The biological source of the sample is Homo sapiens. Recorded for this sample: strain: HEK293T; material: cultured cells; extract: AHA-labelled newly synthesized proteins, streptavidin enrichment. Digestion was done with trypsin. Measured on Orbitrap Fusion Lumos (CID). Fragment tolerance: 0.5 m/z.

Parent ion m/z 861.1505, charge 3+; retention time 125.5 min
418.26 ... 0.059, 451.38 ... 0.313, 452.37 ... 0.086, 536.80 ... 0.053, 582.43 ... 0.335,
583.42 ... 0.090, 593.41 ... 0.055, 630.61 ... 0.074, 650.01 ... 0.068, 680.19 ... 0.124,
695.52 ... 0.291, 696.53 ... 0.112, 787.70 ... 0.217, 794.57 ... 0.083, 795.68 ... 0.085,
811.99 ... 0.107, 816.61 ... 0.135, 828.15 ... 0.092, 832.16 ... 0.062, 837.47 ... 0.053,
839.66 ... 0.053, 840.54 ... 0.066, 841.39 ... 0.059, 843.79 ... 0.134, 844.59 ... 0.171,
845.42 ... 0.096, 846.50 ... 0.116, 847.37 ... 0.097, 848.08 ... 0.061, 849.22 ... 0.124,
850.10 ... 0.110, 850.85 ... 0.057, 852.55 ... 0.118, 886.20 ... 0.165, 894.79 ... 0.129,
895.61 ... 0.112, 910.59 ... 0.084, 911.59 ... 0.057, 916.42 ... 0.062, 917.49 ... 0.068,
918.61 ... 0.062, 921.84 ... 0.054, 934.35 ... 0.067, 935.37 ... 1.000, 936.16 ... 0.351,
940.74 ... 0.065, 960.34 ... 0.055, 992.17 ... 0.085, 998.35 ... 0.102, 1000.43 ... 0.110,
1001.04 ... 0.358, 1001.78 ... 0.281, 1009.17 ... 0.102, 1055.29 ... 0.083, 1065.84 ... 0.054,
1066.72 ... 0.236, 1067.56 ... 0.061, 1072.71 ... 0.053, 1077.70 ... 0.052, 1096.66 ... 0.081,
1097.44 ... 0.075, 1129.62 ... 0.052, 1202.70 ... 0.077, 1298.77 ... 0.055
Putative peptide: (tmtpro)-GEPVSAEDLGVSGALTVLMK(tmtpro) (prob. 90%)
Modified residues: a TMTpro tag on the N-terminus and a TMTpro tag on K20 | Monoisotopic mass: 2580.4330 Da | Share of listed intensity explained: 42% | Cleavages seen: 8 of 19 | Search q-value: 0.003 | Protein match: C-1-tetrahydrofolate synthase, cytoplasmic (MTHFD1, P11586) | Location: 597-616 | Species: Homo sapiens | Stretches of unproven order: G1-L9, S12-A14, L15-T16
Identified fragments: 451.38 = y1, 452.37 = y1 isotope, 582.43 = y2, 583.42 = y2 isotope, 630.61 = b10^2+, 680.19 = b11^2+, 695.52 = y3, 696.53 = y3 isotope, 787.70 = b14^2+, 794.57 = y4, 795.68 = y13-H2O^2+, 894.79 = b16^2+, 935.37 = b17-H2O^2+, 1001.04 = b18^2+, 1202.70 = b9